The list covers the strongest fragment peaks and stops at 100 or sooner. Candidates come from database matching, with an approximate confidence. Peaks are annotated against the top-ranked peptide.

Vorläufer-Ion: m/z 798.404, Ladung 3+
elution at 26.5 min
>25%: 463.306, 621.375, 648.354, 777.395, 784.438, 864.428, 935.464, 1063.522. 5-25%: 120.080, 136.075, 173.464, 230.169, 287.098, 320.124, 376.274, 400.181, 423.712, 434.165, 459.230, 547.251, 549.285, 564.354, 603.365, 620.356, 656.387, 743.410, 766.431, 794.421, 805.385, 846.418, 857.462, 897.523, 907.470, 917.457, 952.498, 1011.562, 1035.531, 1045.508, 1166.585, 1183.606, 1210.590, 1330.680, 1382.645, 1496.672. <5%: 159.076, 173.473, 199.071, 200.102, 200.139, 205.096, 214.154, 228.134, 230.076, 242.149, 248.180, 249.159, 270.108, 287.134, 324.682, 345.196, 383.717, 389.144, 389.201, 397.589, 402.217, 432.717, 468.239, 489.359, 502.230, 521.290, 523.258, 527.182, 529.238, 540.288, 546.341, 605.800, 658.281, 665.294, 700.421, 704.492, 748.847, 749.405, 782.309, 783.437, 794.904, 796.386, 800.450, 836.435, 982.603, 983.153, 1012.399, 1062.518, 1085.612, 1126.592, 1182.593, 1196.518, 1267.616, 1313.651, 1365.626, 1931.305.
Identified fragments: imm(F) = 120.080; imm(Y) = 136.075; int. SA = 159.076; int. AQ = 200.102; int. NL-CO = 200.139; int. GF = 205.096; int. NL = 228.134; int. DN = 230.076; cleaved tag = 230.169; int. GDN = 287.098; int. SAQ = 287.134; int. FGD = 320.124; b(1) = 345.196; y(1) = 376.274; y(5)-H2O^2 = 383.717; int. GDNL = 400.181; b(2) = 402.217; int. FGDN = 434.165; y(2) = 463.306; a(3) = 521.290; y(3)-H2O = 546.341; b(3) = 549.285; y(3) = 564.354; y(4)-H2O = 603.365; a(4) = 620.356; y(4) = 621.375; b(4) = 648.354; a(5) = 749.405; y(5)-H2O = 766.431; b(5) = 777.395; y(5) = 784.438; a(6) = 836.435; b(6)-H2O = 846.418; b(6) = 864.428; y(6) = 897.523; a(7) = 907.470; b(7)-H2O = 917.457; b(7) = 935.464; y(7) = 1011.562; a(8) = 1035.531; b(8)-H2O = 1045.508; b(8) = 1063.522; y(8) = 1126.592; y(9)-NH3 = 1166.585; a(9) = 1182.593; y(9) = 1183.606; b(9) = 1210.590; b(10) = 1267.616; y(10)-NH3 = 1313.651; y(10) = 1330.680; b(11) = 1382.645; b(12) = 1496.672
Best hit: (+229.16)-DGFVESAQFGDNLYGTSK(+229.16) 99%
Modified residues: a TMT 6/10/11-plex tag on the N-terminus and a TMT 6/10/11-plex tag on K18
Formula: C101[13C]8H163N23[15N]2O35
Explained intensity: 79%
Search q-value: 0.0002
Protein: Guanylate kinase (CTHT_0035690, G0S705)
Position in protein: 72-89
Residues whose order the peaks leave open: none

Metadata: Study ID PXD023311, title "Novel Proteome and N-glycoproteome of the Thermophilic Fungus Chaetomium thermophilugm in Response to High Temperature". Sample origin: Thermochaetoides thermophila. Sample conditions: strain: CGMCC 3.17990; material: mycelium; medium: CCM medium; time: 3 days growth; temperature: 30, 50 and 55 °C mixed in one TMT set; fraction: 14. Enzyme: trypsin. Precursors were fragmented using HCD; instrument: Q Exactive Plus.